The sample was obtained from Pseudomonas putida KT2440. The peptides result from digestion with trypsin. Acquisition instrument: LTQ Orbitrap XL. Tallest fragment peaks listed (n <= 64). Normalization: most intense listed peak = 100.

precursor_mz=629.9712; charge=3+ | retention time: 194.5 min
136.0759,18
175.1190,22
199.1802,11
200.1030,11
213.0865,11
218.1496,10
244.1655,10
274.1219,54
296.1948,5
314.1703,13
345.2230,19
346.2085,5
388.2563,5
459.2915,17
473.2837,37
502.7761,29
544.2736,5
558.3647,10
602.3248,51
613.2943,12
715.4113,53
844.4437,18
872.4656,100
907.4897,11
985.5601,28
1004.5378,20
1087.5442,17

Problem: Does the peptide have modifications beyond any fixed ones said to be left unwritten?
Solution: Yes, it bears carbamidomethylation on C5.

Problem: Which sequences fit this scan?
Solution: AQGWC(+57.02)VVDQELEQGLR
ID confidence: near certain, 99%

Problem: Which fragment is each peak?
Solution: y1 (175.1190); b2 (200.1030); int. VVD (314.1703); y3 (345.2230); y4 (473.2837); y9(2+) (544.2736); y5 (602.3248); y6 (715.4113); y7 (844.4437); y9 (1087.5442)

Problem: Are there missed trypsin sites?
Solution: None present.

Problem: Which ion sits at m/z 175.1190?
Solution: At m/z 175.1190 the ion is y1, which denotes the last residue (R), charge 1+.